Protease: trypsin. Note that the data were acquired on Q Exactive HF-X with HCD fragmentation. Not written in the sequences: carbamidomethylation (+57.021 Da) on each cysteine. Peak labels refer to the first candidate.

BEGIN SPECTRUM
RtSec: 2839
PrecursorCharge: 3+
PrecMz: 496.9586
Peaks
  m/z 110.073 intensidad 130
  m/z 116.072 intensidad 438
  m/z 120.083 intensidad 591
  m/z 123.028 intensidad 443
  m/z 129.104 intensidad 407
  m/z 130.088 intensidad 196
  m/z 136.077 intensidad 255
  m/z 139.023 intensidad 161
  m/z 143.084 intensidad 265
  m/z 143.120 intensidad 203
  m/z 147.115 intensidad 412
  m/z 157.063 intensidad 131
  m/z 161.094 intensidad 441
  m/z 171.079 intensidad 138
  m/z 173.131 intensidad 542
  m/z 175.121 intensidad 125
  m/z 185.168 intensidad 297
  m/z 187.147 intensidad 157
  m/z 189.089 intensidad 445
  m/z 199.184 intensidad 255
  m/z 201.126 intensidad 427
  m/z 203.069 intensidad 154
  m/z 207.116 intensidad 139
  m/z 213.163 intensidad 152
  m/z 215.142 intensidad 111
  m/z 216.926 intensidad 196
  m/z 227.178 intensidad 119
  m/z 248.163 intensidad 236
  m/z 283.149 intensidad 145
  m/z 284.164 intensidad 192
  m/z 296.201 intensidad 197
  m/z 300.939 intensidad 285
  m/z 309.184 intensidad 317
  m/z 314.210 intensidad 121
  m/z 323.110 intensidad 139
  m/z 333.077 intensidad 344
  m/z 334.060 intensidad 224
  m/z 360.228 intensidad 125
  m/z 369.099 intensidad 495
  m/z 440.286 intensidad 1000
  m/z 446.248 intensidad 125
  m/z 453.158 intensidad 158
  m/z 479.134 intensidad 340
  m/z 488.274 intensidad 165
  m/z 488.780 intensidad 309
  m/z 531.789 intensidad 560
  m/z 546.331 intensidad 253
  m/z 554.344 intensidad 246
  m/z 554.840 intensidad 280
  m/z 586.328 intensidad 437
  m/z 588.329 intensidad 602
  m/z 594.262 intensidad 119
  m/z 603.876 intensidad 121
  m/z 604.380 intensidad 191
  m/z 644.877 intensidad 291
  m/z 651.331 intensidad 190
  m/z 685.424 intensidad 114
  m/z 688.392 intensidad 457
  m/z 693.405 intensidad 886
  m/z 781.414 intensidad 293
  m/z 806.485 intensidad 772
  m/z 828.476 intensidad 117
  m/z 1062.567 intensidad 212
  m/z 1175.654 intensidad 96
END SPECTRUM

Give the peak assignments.
147.12 -> y1, 360.23 -> y4, 586.33 -> y6, 828.48 -> y8, 488.27 -> y9++, 1062.57 -> y10, 531.79 -> y10++, 1175.65 -> y11, 588.33 -> y11++, 644.88 -> y12++, 688.39 -> y13++, 201.13 -> b2, 314.21 -> b3, 129.10 -> y1-H2O, 130.09 -> y1-NH3, 296.20 -> b3-H2O, 173.13 -> a2, 120.08 -> imm F

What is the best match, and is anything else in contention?
LSILSFNKPEGGVK
Confidence: 0.99

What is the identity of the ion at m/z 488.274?
mz=488.274; ion=y9++; description=the last 9 residues (FNKPEGGVK), charge 2+